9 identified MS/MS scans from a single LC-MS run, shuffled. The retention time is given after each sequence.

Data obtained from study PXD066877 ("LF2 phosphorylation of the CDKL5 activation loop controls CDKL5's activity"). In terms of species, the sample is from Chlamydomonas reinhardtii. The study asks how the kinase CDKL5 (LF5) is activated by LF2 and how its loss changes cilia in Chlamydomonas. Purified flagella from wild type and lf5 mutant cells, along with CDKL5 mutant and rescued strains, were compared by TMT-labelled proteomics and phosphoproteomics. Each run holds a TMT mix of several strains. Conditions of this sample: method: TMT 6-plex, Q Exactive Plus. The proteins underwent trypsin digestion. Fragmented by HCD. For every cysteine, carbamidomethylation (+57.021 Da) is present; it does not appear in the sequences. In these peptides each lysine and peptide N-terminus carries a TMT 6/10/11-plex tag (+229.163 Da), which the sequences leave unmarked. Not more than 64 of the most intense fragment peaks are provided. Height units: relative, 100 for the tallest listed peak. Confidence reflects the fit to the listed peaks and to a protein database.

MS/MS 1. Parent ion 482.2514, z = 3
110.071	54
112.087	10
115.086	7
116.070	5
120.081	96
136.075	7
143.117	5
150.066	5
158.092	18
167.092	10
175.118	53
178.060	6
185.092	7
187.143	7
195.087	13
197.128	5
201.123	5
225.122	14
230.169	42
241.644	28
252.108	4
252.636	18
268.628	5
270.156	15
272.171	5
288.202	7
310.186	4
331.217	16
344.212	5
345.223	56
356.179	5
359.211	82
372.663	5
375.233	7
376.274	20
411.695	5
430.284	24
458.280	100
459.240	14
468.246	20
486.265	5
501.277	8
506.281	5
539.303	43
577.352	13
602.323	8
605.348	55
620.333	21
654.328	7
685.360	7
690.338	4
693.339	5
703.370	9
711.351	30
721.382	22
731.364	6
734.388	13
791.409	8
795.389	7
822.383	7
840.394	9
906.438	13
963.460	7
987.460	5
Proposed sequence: EVFEGDGHGLR
Confidence in the match: almost certain, 99%
Competing matches: nothing close
Explained peaks:
110.071	54	Imm-H
112.087	10	Imm-R-NH3
115.086	7	?
116.070	5	?
120.081	96	Imm-F
136.075	7	?
143.117	5	?
150.066	5	?
158.092	18	y1-NH3
167.092	10	internal GH-CO
175.118	53	y1
178.060	6	?
185.092	7	?
187.143	7	?
195.087	13	internal GH
197.128	5	?
201.123	5	?
225.122	14	?
230.169	42	cleaved tag
241.644	28	y4++
252.108	4	internal GHG
252.636	18	?
268.628	5	?
270.156	15	y5++
272.171	5	?
288.202	7	y2
310.186	4	?
331.217	16	a1
344.212	5	?
345.223	56	y3
356.179	5	y7++
359.211	82	b1
372.663	5	?
375.233	7	?
376.274	20	?
411.695	5	y8-H2O++
430.284	24	a2
458.280	100	b2
459.240	14	?
468.246	20	?
486.265	5	?
501.277	8	?
506.281	5	?
539.303	43	y5
577.352	13	a3
602.323	8	?
605.348	55	b3
620.333	21	?
654.328	7	y6
685.360	7	?
690.338	4	?
693.339	5	y7-H2O
703.370	9	?
711.351	30	y7
721.382	22	?
731.364	6	?
734.388	13	b4
791.409	8	b5
795.389	7	?
822.383	7	y8-H2O
840.394	9	y8
906.438	13	b6
963.460	7	b7
987.460	5	y9
Retention time: 189.3 min

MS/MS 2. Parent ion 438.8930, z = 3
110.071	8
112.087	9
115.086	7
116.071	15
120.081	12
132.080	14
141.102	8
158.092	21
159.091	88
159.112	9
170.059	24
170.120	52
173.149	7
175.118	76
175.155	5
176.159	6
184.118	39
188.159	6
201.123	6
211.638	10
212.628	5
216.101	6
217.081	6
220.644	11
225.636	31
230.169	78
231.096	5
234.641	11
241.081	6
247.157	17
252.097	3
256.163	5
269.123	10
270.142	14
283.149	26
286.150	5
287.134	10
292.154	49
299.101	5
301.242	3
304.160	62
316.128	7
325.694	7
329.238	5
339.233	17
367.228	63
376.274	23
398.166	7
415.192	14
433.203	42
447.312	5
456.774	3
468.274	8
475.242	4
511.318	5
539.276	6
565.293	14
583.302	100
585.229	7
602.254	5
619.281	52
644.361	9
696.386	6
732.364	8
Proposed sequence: HTDIWEER
Confidence in the match: almost certain, 99%
Competing matches: nothing close
Explained peaks:
110.071	8	Imm-H
112.087	9	Imm-R-NH3
115.086	7	?
116.071	15	?
120.081	12	?
132.080	14	?
141.102	8	?
158.092	21	y1-NH3
159.091	88	Imm-W
159.112	9	?
170.059	24	?
170.120	52	?
173.149	7	?
175.118	76	y1
175.155	5	?
176.159	6	?
184.118	39	b1++
188.159	6	?
201.123	6	?
211.638	10	?
212.628	5	?
216.101	6	?
217.081	6	internal TD
220.644	11	?
225.636	31	b2-H2O++
230.169	78	cleaved tag
231.096	5	?
234.641	11	b2++
241.081	6	?
247.157	17	?
252.097	3	?
256.163	5	?
269.123	10	?
270.142	14	?
283.149	26	b3-H2O++
286.150	5	y2-H2O
287.134	10	y2-NH3
292.154	49	b3++
299.101	5	?
301.242	3	?
304.160	62	y2
316.128	7	internal WE
325.694	7	?
329.238	5	?
339.233	17	a1
367.228	63	b1
376.274	23	?
398.166	7	?
415.192	14	y3-H2O
433.203	42	y3
447.312	5	?
456.774	3	?
468.274	8	b2
475.242	4	?
511.318	5	?
539.276	6	?
565.293	14	b3-H2O
583.302	100	b3
585.229	7	?
602.254	5	y4-NH3
619.281	52	y4
644.361	9	?
696.386	6	b4
732.364	8	y5
Retention time: 178.6 min

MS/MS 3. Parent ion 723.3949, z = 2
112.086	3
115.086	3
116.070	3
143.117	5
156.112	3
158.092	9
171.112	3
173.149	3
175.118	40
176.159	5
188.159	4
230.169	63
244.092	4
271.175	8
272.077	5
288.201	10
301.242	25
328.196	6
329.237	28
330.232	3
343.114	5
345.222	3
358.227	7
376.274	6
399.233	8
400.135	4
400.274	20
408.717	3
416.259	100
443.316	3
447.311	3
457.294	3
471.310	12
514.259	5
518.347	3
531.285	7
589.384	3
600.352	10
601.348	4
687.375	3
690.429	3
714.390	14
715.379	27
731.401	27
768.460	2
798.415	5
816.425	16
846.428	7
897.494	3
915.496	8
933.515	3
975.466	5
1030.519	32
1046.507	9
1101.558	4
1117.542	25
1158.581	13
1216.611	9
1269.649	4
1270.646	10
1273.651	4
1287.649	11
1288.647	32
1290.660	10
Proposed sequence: VAAEDTVDAGIR
Confidence in the match: almost certain, 99%
Competing matches: nothing close
Explained peaks:
112.086	3	Imm-R-NH3
115.086	3	?
116.070	3	?
143.117	5	internal GI-CO
156.112	3	?
158.092	9	y1-NH3
171.112	3	internal GI
173.149	3	?
175.118	40	y1
176.159	5	?
188.159	4	?
230.169	63	cleaved tag
244.092	4	internal DAG
271.175	8	y2-NH3
272.077	5	?
288.201	10	y2
301.242	25	a1
328.196	6	y3-NH3
329.237	28	b1
330.232	3	?
343.114	5	?
345.222	3	y3
358.227	7	?
376.274	6	?
399.233	8	y4-NH3
400.135	4	?
400.274	20	b2
408.717	3	?
416.259	100	y4
443.316	3	a3
447.311	3	?
457.294	3	?
471.310	12	b3
514.259	5	y5-NH3
518.347	3	?
531.285	7	y5
589.384	3	?
600.352	10	b4
601.348	4	?
687.375	3	?
690.429	3	?
714.390	14	p-H2O++
715.379	27	b5
731.401	27	y7
768.460	2	?
798.415	5	b6-H2O
816.425	16	b6
846.428	7	y8
897.494	3	?
915.496	8	b7
933.515	3	?
975.466	5	y9
1030.519	32	b8
1046.507	9	y10
1101.558	4	b9
1117.542	25	y11
1158.581	13	b10
1216.611	9	?
1269.649	4	?
1270.646	10	?
1273.651	4	?
1287.649	11	?
1288.647	32	?
1290.660	10	?
Retention time: 210.9 min

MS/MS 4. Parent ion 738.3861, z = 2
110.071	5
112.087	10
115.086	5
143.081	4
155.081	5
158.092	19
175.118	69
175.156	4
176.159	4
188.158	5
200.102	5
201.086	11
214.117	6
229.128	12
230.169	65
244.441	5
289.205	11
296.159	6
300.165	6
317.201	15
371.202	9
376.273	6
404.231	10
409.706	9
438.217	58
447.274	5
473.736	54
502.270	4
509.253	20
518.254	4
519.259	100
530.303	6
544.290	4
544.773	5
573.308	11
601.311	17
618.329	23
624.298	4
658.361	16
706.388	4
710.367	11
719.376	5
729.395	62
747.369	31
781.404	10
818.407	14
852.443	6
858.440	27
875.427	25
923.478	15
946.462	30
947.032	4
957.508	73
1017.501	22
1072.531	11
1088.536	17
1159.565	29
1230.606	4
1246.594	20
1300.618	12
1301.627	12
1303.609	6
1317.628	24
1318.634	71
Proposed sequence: SSDVEAGAAAAAAR
Confidence in the match: almost certain, 99%
Competing matches: nothing close
Explained peaks:
110.071	5	?
112.087	10	Imm-R-NH3
115.086	5	internal AA-CO
143.081	4	internal AA
155.081	5	?
158.092	19	y1-NH3
175.118	69	y1
175.156	4	?
176.159	4	?
188.158	5	?
200.102	5	internal AGA
201.086	11	internal EA
214.117	6	internal AAA
229.128	12	y2-NH3
230.169	65	cleaved tag
244.441	5	?
289.205	11	a1
296.159	6	?
300.165	6	y3-NH3
317.201	15	b1
371.202	9	y4-NH3
376.273	6	?
404.231	10	b2
409.706	9	?
438.217	58	?
447.274	5	?
473.736	54	?
502.270	4	?
509.253	20	?
518.254	4	?
519.259	100	b3
530.303	6	y6
544.290	4	?
544.773	5	?
573.308	11	?
601.311	17	?
618.329	23	b4
624.298	4	?
658.361	16	y8
706.388	4	?
710.367	11	?
719.376	5	a5
729.395	62	y9
747.369	31	b5
781.404	10	?
818.407	14	b6
852.443	6	?
858.440	27	y10
875.427	25	b7
923.478	15	?
946.462	30	b8
947.032	4	?
957.508	73	y11
1017.501	22	b9
1072.531	11	y12
1088.536	17	b10
1159.565	29	b11
1230.606	4	b12
1246.594	20	?
1300.618	12	?
1301.627	12	?
1303.609	6	?
1317.628	24	?
1318.634	71	?
Retention time: 177.2 min

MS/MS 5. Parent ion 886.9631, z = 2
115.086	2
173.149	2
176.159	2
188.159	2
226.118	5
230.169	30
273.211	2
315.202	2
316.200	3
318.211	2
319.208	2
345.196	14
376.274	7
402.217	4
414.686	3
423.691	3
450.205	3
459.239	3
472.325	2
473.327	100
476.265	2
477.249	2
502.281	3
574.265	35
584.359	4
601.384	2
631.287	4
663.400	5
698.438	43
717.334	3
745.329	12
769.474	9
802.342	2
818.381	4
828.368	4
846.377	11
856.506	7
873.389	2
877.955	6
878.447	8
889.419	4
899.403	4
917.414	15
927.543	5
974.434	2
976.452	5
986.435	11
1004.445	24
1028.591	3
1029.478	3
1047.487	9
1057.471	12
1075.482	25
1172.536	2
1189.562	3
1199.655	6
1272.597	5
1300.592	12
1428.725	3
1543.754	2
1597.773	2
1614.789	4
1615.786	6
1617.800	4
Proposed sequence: DGGDGNTASAPQPK
Confidence in the match: almost certain, 99%
Competing matches: nothing close
Explained peaks:
115.086	2	?
173.149	2	?
176.159	2	?
188.159	2	?
226.118	5	internal PQ
230.169	30	cleaved tag
273.211	2	?
315.202	2	?
316.200	3	?
318.211	2	?
319.208	2	?
345.196	14	b1
376.274	7	y1
402.217	4	b2
414.686	3	?
423.691	3	?
450.205	3	?
459.239	3	b3
472.325	2	?
473.327	100	y2
476.265	2	?
477.249	2	?
502.281	3	?
574.265	35	b4
584.359	4	y3-NH3
601.384	2	y3
631.287	4	b5
663.400	5	?
698.438	43	y4
717.334	3	a6
745.329	12	b6
769.474	9	y5
802.342	2	?
818.381	4	a7
828.368	4	b7-H2O
846.377	11	b7
856.506	7	y6
873.389	2	?
877.955	6	p-H2O++
878.447	8	p-NH3++
889.419	4	a8
899.403	4	b8-H2O
917.414	15	b8
927.543	5	y7
974.434	2	?
976.452	5	a9
986.435	11	b9-H2O
1004.445	24	b9
1028.591	3	y8
1029.478	3	?
1047.487	9	a10
1057.471	12	b10-H2O
1075.482	25	b10
1172.536	2	b11
1189.562	3	?
1199.655	6	y10
1272.597	5	a12
1300.592	12	b12
1428.725	3	y13
1543.754	2	?
1597.773	2	?
1614.789	4	?
1615.786	6	?
1617.800	4	?
Retention time: 145.7 min

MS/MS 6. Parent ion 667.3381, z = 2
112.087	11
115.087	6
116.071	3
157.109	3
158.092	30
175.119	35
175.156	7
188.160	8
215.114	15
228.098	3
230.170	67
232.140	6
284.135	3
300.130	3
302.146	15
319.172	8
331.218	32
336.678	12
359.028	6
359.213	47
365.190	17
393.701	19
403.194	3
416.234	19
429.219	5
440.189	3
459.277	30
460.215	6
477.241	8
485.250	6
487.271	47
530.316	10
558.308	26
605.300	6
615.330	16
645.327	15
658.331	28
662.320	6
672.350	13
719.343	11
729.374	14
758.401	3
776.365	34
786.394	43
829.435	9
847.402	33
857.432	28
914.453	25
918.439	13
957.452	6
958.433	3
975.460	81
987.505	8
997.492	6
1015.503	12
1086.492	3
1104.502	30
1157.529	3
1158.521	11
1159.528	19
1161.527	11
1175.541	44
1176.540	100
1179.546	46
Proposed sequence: EGAAGGGGAGTSGR
Confidence in the match: almost certain, 99%
Competing matches: nothing close
Explained peaks:
112.087	11	Imm-R-NH3
115.087	6	?
116.071	3	?
157.109	3	y1-H2O
158.092	30	y1-NH3
175.119	35	y1
175.156	7	?
188.160	8	?
215.114	15	y2-NH3
228.098	3	?
230.170	67	cleaved tag
232.140	6	y2
284.135	3	?
300.130	3	?
302.146	15	y3-NH3
319.172	8	y3
331.218	32	a1
336.678	12	?
359.028	6	?
359.213	47	b1
365.190	17	?
393.701	19	?
403.194	3	y4-NH3
416.234	19	b2
429.219	5	?
440.189	3	?
459.277	30	a3
460.215	6	y5-NH3
477.241	8	y5
485.250	6	?
487.271	47	b3
530.316	10	a4
558.308	26	b4
605.300	6	y7
615.330	16	b5
645.327	15	?
658.331	28	p-H2O++
662.320	6	y8
672.350	13	b6
719.343	11	y9
729.374	14	b7
758.401	3	a8
776.365	34	y10
786.394	43	b8
829.435	9	a9
847.402	33	y11
857.432	28	b9
914.453	25	b10
918.439	13	y12
957.452	6	y13-H2O
958.433	3	y13-NH3
975.460	81	y13
987.505	8	a11
997.492	6	b11-H2O
1015.503	12	b11
1086.492	3	?
1104.502	30	?
1157.529	3	?
1158.521	11	?
1159.528	19	?
1161.527	11	?
1175.541	44	?
1176.540	100	?
1179.546	46	?
Retention time: 80.2 min

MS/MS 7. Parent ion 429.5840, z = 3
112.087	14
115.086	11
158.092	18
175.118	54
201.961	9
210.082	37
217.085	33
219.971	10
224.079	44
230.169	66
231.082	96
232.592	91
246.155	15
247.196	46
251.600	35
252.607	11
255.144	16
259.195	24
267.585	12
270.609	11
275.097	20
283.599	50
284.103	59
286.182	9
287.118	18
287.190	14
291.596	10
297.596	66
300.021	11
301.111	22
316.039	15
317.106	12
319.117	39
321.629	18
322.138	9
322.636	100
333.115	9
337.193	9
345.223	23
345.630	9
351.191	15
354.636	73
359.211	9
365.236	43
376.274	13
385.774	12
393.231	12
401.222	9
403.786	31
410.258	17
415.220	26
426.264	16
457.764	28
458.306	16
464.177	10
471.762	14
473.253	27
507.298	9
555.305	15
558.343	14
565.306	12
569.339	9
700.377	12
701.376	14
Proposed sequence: GREEQLVAR
Confidence in the match: almost certain, 99%
Competing matches: nothing close
Explained peaks:
112.087	14	Imm-R-NH3
115.086	11	?
158.092	18	y1-NH3
175.118	54	y1
201.961	9	?
210.082	37	?
217.085	33	?
219.971	10	?
224.079	44	?
230.169	66	cleaved tag
231.082	96	?
232.592	91	?
246.155	15	y2
247.196	46	?
251.600	35	?
252.607	11	?
255.144	16	?
259.195	24	a1
267.585	12	?
270.609	11	?
275.097	20	?
283.599	50	?
284.103	59	?
286.182	9	?
287.118	18	?
287.190	14	b1
291.596	10	?
297.596	66	?
300.021	11	?
301.111	22	?
316.039	15	?
317.106	12	?
319.117	39	?
321.629	18	?
322.138	9	?
322.636	100	?
333.115	9	?
337.193	9	?
345.223	23	y3
345.630	9	?
351.191	15	b4++
354.636	73	?
359.211	9	?
365.236	43	?
376.274	13	?
385.774	12	?
393.231	12	?
401.222	9	?
403.786	31	?
410.258	17	?
415.220	26	b5++
426.264	16	b2-NH3
457.764	28	?
458.306	16	y4
464.177	10	?
471.762	14	b6++
473.253	27	?
507.298	9	?
555.305	15	b3-NH3
558.343	14	?
565.306	12	?
569.339	9	y5-NH3
700.377	12	?
701.376	14	b4
Retention time: 126.0 min

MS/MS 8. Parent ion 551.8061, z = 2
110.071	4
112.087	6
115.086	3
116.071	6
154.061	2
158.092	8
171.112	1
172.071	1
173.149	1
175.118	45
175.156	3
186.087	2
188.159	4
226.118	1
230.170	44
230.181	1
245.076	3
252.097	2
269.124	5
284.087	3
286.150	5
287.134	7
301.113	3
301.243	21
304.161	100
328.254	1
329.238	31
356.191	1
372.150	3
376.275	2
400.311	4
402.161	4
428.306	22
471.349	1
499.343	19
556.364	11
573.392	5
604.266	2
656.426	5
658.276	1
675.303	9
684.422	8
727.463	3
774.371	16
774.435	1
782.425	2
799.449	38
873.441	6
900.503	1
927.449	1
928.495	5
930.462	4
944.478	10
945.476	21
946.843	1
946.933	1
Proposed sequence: VVAGQDER
Confidence in the match: almost certain, 99%
Competing matches: nothing close
Explained peaks:
110.071	4	?
112.087	6	Imm-R-NH3
115.086	3	?
116.071	6	?
154.061	2	?
158.092	8	y1-NH3
171.112	1	internal VA
172.071	1	?
173.149	1	?
175.118	45	y1
175.156	3	?
186.087	2	internal GQ
188.159	4	?
226.118	1	?
230.170	44	cleaved tag
230.181	1	?
245.076	3	internal DE
252.097	2	?
269.124	5	?
284.087	3	?
286.150	5	y2-H2O
287.134	7	y2-NH3
301.113	3	internal GQD
301.243	21	a1
304.161	100	y2
328.254	1	?
329.238	31	b1
356.191	1	internal VAGQ
372.150	3	internal AGQD
376.275	2	?
400.311	4	a2
402.161	4	y3-NH3
428.306	22	b2
471.349	1	a3
499.343	19	b3
556.364	11	b4
573.392	5	?
604.266	2	y5
656.426	5	a5
658.276	1	y6-NH3
675.303	9	y6
684.422	8	b5
727.463	3	?
774.371	16	y7
774.435	1	?
782.425	2	b6-NH3
799.449	38	b6
873.441	6	?
900.503	1	?
927.449	1	?
928.495	5	b7
930.462	4	?
944.478	10	?
945.476	21	?
946.843	1	?
946.933	1	?
Retention time: 116.7 min

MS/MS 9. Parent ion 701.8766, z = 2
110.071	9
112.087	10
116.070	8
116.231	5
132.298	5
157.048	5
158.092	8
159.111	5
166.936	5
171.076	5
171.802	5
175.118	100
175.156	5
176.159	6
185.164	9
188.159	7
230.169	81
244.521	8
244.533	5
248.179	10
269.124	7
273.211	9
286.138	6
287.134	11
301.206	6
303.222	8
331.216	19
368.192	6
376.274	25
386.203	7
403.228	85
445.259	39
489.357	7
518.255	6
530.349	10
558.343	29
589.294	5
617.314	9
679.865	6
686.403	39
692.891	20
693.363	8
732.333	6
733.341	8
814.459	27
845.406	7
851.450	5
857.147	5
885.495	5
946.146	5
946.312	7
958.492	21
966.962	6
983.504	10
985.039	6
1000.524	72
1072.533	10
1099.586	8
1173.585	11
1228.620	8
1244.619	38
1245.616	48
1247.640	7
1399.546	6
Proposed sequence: TNLQQADVER
Confidence in the match: almost certain, 99%
Competing matches: nothing close
Explained peaks:
110.071	9	?
112.087	10	Imm-R-NH3
116.070	8	?
116.231	5	?
132.298	5	?
157.048	5	?
158.092	8	y1-NH3
159.111	5	?
166.936	5	?
171.076	5	?
171.802	5	?
175.118	100	y1
175.156	5	?
176.159	6	?
185.164	9	?
188.159	7	?
230.169	81	cleaved tag
244.521	8	?
244.533	5	?
248.179	10	?
269.124	7	?
273.211	9	?
286.138	6	internal ADV
287.134	11	y2-NH3
301.206	6	?
303.222	8	a1
331.216	19	b1
368.192	6	?
376.274	25	?
386.203	7	y3-NH3
403.228	85	y3
445.259	39	b2
489.357	7	?
518.255	6	y4
530.349	10	a3
558.343	29	b3
589.294	5	y5
617.314	9	?
679.865	6	?
686.403	39	b4
692.891	20	?
693.363	8	p-NH3++
732.333	6	?
733.341	8	?
814.459	27	b5
845.406	7	y7
851.450	5	?
857.147	5	?
885.495	5	b6
946.146	5	?
946.312	7	?
958.492	21	y8
966.962	6	?
983.504	10	b7-NH3
985.039	6	?
1000.524	72	b7
1072.533	10	y9
1099.586	8	b8
1173.585	11	?
1228.620	8	?
1244.619	38	?
1245.616	48	?
1247.640	7	?
1399.546	6	?
Retention time: 162.2 min